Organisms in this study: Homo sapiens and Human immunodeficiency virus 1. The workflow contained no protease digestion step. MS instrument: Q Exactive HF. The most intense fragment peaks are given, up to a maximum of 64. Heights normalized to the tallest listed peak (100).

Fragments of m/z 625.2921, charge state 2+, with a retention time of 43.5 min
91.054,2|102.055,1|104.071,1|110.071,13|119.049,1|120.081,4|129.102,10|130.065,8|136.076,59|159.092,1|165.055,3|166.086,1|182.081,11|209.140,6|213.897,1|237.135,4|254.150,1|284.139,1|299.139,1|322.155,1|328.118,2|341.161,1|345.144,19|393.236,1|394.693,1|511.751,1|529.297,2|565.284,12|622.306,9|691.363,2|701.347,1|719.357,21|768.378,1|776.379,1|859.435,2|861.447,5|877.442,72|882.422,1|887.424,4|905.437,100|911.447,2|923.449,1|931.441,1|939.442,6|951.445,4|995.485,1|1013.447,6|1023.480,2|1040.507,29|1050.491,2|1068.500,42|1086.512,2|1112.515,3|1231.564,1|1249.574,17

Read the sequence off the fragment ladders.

With a charge of 2+, the precursor at m/z 625.2921 amounts to 1248.570 Da as a neutral molecule.

y series read C-terminus first; origin at water plus a proton (19.018):
y1 182.081: +163.063 = Y
y2 345.144: +163.063 = Y
y ion 1013.447: +668.303 = an unread stretch
y ion 1112.515: +99.068 = V
What is left from the last y ion to MH+: 137.06 = H

b-ion series, N-terminus onward, starting at 1.007 (a proton):
b2 237.135: +236.128 = perhaps H + V (order unknown)
b3 393.236: +156.101 = R
b5 565.284: +172.048 = perhaps D + G (order unknown)
b6 622.306: +57.022 = G
b7 719.357: +97.051 = P
b8 905.437: +186.080 = W
b9 1068.500: +163.063 = Y
How far from the last b ion to MH+ minus water? 163.07 = Y

Putting the steps together: HVR[172.048 Da]GPWYY. This is not a full sequence.

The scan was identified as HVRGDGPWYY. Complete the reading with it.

172.048: GD, 172.048 by calculation
Whole peptide: calculated 1248.568 Da, measured 1248.570.

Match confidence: near certain, 99%
Assigned peaks: 182.08 (y_1); 345.14 (y_2); 1013.45 (y_8); 1112.52 (y_9); 237.14 (b_2); 393.24 (b_3); 565.28 (b_5); 622.31 (b_6); 719.36 (b_7); 905.44 (b_8); 1068.50 (b_9); 701.35 (b_7-H2O); 887.42 (b_8-H2O); 1050.49 (b_9-H2O); 209.14 (a_2); 691.36 (a_7); 877.44 (a_8); 1040.51 (a_9); 1249.57 (prec); 284.14 (internal-PW); 341.16 (internal-GPW); 110.07 (immonium H); 136.08 (immonium Y); 159.09 (immonium W)